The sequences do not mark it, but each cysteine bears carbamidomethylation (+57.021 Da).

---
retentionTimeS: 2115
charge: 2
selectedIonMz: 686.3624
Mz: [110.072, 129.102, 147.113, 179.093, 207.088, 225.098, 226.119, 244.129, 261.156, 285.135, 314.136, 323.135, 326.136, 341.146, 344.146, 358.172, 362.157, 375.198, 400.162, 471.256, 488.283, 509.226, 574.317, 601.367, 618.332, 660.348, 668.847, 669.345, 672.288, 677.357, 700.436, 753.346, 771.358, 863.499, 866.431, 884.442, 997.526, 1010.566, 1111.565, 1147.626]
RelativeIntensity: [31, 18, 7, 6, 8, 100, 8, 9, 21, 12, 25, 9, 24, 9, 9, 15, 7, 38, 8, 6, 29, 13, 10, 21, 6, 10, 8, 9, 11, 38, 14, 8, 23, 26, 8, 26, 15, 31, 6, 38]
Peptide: HSHFYVIINNK
Match confidence: near certain
Precursor error: +0.5 ppm
Explained intensity: 83%
Measured neutral mass: 1370.710 Da
Fragment ions:
110.072: H immonium
129.102: y1-H2O
147.113: y1
207.088: b2-H2O
225.098: b2
244.129: y2-NH3
261.156: y2
285.135: internal HF
344.146: b3-H2O
358.172: y3-NH3
362.157: b3
375.198: y3
471.256: y4-NH3
488.283: y4
509.226: b4
574.317: y9++
601.367: y5
672.288: b5
677.357: p-H2O++
700.436: y6
753.346: b6-H2O
771.358: b6
863.499: y7
866.431: b7-H2O
884.442: b7
997.526: b8
1010.566: y8
1111.565: b9
1147.626: y9

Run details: The sample was sourced from Homo sapiens. Protein cleavage by trypsin. How were the ions fragmented? By HCD.